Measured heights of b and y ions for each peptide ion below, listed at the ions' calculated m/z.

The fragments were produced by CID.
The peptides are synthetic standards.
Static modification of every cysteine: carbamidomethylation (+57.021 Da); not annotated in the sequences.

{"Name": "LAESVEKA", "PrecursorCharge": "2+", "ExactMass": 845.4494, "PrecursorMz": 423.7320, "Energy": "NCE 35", "msms": [[185.128, 42, "b2"], [218.150, 8, "y2"], [314.171, 17, "b3"], [331.671, 3, "y6^2+"], [347.193, 16, "y3"], [367.190, 1, "y7^2+"], [379.208, 24, "b7^2+"], [401.203, 13, "b4"], [446.261, 8, "y4"], [500.271, 6, "b5"], [533.293, 35, "y5"], [629.314, 13, "b6"], [662.336, 100, "y6"], [733.373, 15, "y7"], [757.409, 9, "b7"]]}

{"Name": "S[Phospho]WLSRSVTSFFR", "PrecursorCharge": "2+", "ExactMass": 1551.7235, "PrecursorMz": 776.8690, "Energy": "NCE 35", "msms": [[322.187, 1, "y2"], [469.256, 3, "y3"], [500.272, 7, "y8^2+"], [542.745, 2, "b9^2+"], [543.788, 18, "y9^2+"], [556.288, 4, "y4"], [600.330, 24, "y10^2+"], [616.279, 1, "b10^2+"], [657.336, 6, "y5"], [689.813, 3, "b11^2+"], [693.370, 100, "y11^2+"], [710.302, 9, "b5"], [756.404, 5, "y6"], [797.334, 1, "b6"], [843.436, 7, "y7"], [896.403, 2, "b7"], [997.450, 3, "b8"], [999.537, 1, "y8"], [1378.619, 2, "b11"]]}

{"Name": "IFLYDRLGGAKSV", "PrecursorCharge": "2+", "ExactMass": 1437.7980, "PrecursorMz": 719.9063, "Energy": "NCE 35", "msms": [[261.160, 25, "b2"], [333.213, 6, "y3"], [374.244, 10, "b3"], [394.243, 1, "y8^2+"], [404.250, 2, "y4"], [461.272, 4, "y5"], [518.293, 8, "y6"], [533.288, 9, "y10^2+"], [537.307, 1, "b4"], [553.803, 1, "b10^2+"], [589.830, 29, "y11^2+"], [617.851, 8, "b11^2+"], [631.377, 7, "y7"], [652.334, 27, "b5"], [661.367, 100, "b12^2+"], [663.364, 42, "y12^2+"], [787.478, 39, "y8"], [808.435, 13, "b6"], [902.505, 23, "y9"], [921.519, 17, "b7"], [978.541, 14, "b8"], [1035.562, 9, "b9"], [1065.569, 32, "y10"], [1106.599, 47, "b10"], [1178.653, 27, "y11"], [1234.694, 11, "b11"], [1325.721, 1, "y12"]]}

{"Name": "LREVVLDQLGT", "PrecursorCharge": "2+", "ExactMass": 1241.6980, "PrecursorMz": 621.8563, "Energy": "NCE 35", "msms": [[270.192, 4, "b2"], [290.171, 10, "y3"], [299.190, 1, "b5^2+"], [355.732, 2, "b6^2+"], [399.235, 7, "b3"], [413.245, 4, "b7^2+"], [418.230, 12, "y4"], [477.274, 39, "b8^2+"], [498.303, 37, "b4"], [533.257, 100, "y5"], [562.327, 80, "b10^2+"], [565.314, 16, "y10^2+"], [597.372, 85, "b5"], [646.341, 28, "y6"], [710.456, 89, "b6"], [745.409, 22, "y7"], [825.483, 40, "b7"], [844.477, 7, "y8"], [953.541, 77, "b8"], [973.520, 6, "y9"], [1066.625, 45, "b9"], [1123.647, 7, "b10"]]}

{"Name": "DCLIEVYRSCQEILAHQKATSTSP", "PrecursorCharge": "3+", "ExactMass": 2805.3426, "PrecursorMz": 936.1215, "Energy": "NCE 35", "msms": [[276.065, 7, "b2"], [304.150, 4, "y3"], [389.149, 29, "b3"], [391.182, 4, "y4"], [410.214, 7, "y8^2+"], [502.233, 25, "b4"], [514.262, 4, "y10^2+"], [563.267, 7, "y6"], [568.774, 11, "b9^2+"], [570.804, 14, "y11^2+"], [631.276, 21, "b5"], [691.362, 14, "y7"], [712.818, 14, "b11^2+"], [730.344, 39, "b6"], [755.897, 18, "y14^2+"], [777.340, 75, "b12^2+"], [819.421, 36, "y8"], [833.882, 68, "b13^2+"], [835.912, 46, "y15^2+"], [879.428, 100, "y16^2+"], [890.424, 21, "b14^2+"], [893.407, 50, "b7"], [925.942, 43, "b15^2+"], [956.480, 29, "y9"], [957.479, 14, "y17^2+"], [994.472, 25, "b16^2+"], [1027.517, 21, "y10"], [1049.508, 25, "b8"], [1058.501, 25, "b17^2+"], [1088.544, 29, "y19^2+"], [1122.549, 54, "b18^2+"], [1136.541, 14, "b9"], [1140.601, 25, "y11"], [1153.066, 61, "y20^2+"], [1158.067, 11, "b19^2+"], [1208.591, 61, "b20^2+"], [1209.608, 46, "y21^2+"], [1252.107, 25, "b21^2+"], [1253.685, 4, "y12"], [1266.150, 14, "y22^2+"], [1296.571, 11, "b10"], [1302.631, 54, "b22^2+"], [1346.165, 25, "y23^2+"], [1553.672, 11, "b12"], [1666.756, 7, "b13"], [1779.840, 7, "b14"], [1850.878, 11, "b15"]]}

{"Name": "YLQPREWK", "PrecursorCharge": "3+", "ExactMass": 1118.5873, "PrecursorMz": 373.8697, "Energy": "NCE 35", "msms": [[147.113, 6, "y1"], [277.155, 17, "b2"], [333.192, 17, "y2"], [358.198, 33, "y5^2+"], [394.208, 7, "b6^2+"], [405.213, 4, "b3"], [422.227, 70, "y6^2+"], [478.769, 100, "y7^2+"], [487.248, 1, "b7^2+"], [715.389, 4, "y5"]]}

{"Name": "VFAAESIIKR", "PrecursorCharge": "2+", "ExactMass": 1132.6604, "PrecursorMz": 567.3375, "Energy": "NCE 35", "msms": [[175.119, 11, "y1"], [247.144, 34, "b2"], [303.214, 8, "y2"], [308.711, 3, "y5^2+"], [318.181, 25, "b3"], [373.232, 9, "y6^2+"], [389.218, 5, "b4"], [408.751, 18, "y7^2+"], [416.298, 18, "y3"], [444.269, 100, "y8^2+"], [480.282, 1, "b9^2+"], [518.261, 87, "b5"], [529.382, 17, "y4"], [605.293, 2, "b6"], [616.414, 51, "y5"], [718.377, 6, "b7"], [745.457, 46, "y6"], [816.494, 48, "y7"], [831.461, 3, "b8"], [887.531, 85, "y8"], [959.556, 7, "b9"], [1034.599, 3, "y9"]]}

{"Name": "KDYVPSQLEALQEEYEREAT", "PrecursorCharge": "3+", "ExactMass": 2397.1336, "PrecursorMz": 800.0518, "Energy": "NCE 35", "msms": [[244.129, 1, "b2"], [302.160, 1, "b5^2+"], [476.246, 4, "y4"], [506.261, 27, "b4"], [530.769, 1, "b9^2+"], [566.288, 4, "b10^2+"], [577.752, 3, "y9^2+"], [605.289, 3, "y5"], [622.830, 8, "b11^2+"], [669.812, 1, "y11^2+"], [686.859, 11, "b12^2+"], [690.346, 1, "b6"], [751.380, 17, "b13^2+"], [768.352, 3, "y6"], [790.876, 8, "y13^2+"], [815.902, 13, "b14^2+"], [818.404, 4, "b7"], [897.395, 14, "y7"], [898.421, 4, "y15^2+"], [931.488, 1, "b8"], [946.947, 8, "y16^2+"], [961.955, 25, "b16^2+"], [996.481, 4, "y17^2+"], [1026.438, 1, "y8"], [1040.005, 46, "b17^2+"], [1060.531, 4, "b9"], [1104.526, 100, "b18^2+"], [1131.568, 6, "b10"], [1140.045, 31, "b19^2+"], [1244.652, 6, "b11"], [1372.711, 1, "b12"]]}

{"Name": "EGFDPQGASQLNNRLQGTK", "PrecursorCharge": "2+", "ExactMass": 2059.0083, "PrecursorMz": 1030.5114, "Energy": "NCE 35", "msms": [[693.876, 1, "y13^2+"], [802.337, 1, "b8"], [806.432, 100, "y15^2+"], [863.945, 1, "y16^2+"], [930.512, 2, "y8"], [965.990, 2, "y18^2+"], [1258.686, 3, "y11"], [1386.745, 2, "y13"]]}

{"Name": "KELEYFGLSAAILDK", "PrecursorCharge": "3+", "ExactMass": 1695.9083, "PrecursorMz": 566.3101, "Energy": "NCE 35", "msms": [[262.140, 20, "y2"], [315.695, 2, "y6^2+"], [359.211, 31, "y7^2+"], [371.229, 3, "b3"], [375.224, 24, "y3"], [405.705, 7, "b6^2+"], [415.753, 13, "y8^2+"], [434.216, 8, "b7^2+"], [444.263, 7, "y9^2+"], [488.308, 41, "y4"], [490.758, 41, "b8^2+"], [500.271, 12, "b4"], [517.798, 7, "y10^2+"], [534.274, 39, "b9^2+"], [559.345, 71, "y5"], [599.329, 3, "y11^2+"], [605.311, 28, "b11^2+"], [630.382, 56, "y6"], [661.853, 43, "b12^2+"], [663.335, 36, "b5"], [663.851, 14, "y12^2+"], [717.414, 100, "y7"], [718.395, 84, "b13^2+"], [720.393, 2, "y13^2+"], [775.909, 30, "b14^2+"], [784.914, 2, "y14^2+"], [810.403, 21, "b6"], [830.498, 6, "y8"], [867.425, 29, "b7"], [887.520, 16, "y9"], [980.509, 20, "b8"], [1067.541, 2, "b9"], [1209.615, 2, "b11"]]}

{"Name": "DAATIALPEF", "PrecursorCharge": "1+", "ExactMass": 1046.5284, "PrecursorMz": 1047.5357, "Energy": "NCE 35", "msms": [[392.182, 8, "y3"], [472.240, 1, "b5"], [505.266, 9, "y4"], [543.277, 19, "b6"], [576.303, 5, "y5"], [656.361, 100, "b7"], [689.387, 1, "y6"], [790.435, 3, "y7"], [882.457, 7, "b9"], [932.509, 3, "y9"]]}

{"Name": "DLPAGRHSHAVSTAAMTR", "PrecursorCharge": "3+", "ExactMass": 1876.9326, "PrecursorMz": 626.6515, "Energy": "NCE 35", "msms": [[407.207, 15, "y3"], [478.244, 15, "y4"], [486.244, 12, "b9^2+"], [521.763, 39, "b10^2+"], [522.766, 12, "y10^2+"], [549.281, 12, "y5"], [566.282, 6, "y11^2+"], [571.297, 42, "b11^2+"], [610.331, 6, "b6"], [614.813, 24, "b12^2+"], [650.329, 12, "y6"], [700.855, 6, "b14^2+"], [736.374, 6, "b15^2+"], [737.361, 45, "y7"], [741.373, 12, "y14^2+"], [747.390, 3, "b7"], [776.892, 18, "y15^2+"], [825.418, 100, "y16^2+"], [834.422, 6, "b8"], [836.429, 27, "y8"], [907.467, 18, "y9"]]}

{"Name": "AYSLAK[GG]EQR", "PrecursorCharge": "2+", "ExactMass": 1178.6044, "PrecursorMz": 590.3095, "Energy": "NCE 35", "msms": [[175.119, 4, "y1"], [303.178, 27, "y2"], [337.683, 2, "y4^2+"], [373.201, 18, "y5^2+"], [429.743, 16, "y6^2+"], [432.220, 42, "y3"], [435.224, 5, "b4"], [473.259, 90, "y7^2+"], [506.261, 8, "b5"], [554.791, 11, "y8^2+"], [674.358, 70, "y4"], [745.395, 100, "y5"], [748.399, 24, "b6"], [858.479, 37, "y6"], [877.441, 14, "b7"], [945.511, 49, "y7"], [1005.500, 13, "b8"]]}

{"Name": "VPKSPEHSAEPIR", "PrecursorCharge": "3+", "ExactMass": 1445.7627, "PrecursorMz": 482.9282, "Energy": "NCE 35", "msms": [[175.119, 6, "y1"], [197.128, 12, "b2"], [325.223, 12, "b3"], [336.687, 3, "y6^2+"], [385.256, 26, "y3"], [388.208, 29, "b7^2+"], [405.217, 26, "y7^2+"], [412.255, 71, "b4"], [431.725, 24, "b8^2+"], [467.243, 12, "b9^2+"], [469.738, 3, "y8^2+"], [509.308, 6, "b5"], [514.298, 15, "y4"], [518.265, 15, "y9^2+"], [531.764, 18, "b10^2+"], [561.781, 71, "y10^2+"], [580.291, 3, "b11^2+"], [585.336, 29, "y5"], [625.828, 100, "y11^2+"], [636.833, 12, "b12^2+"], [638.351, 12, "b6"], [672.367, 50, "y6"], [674.354, 62, "y12^2+"]]}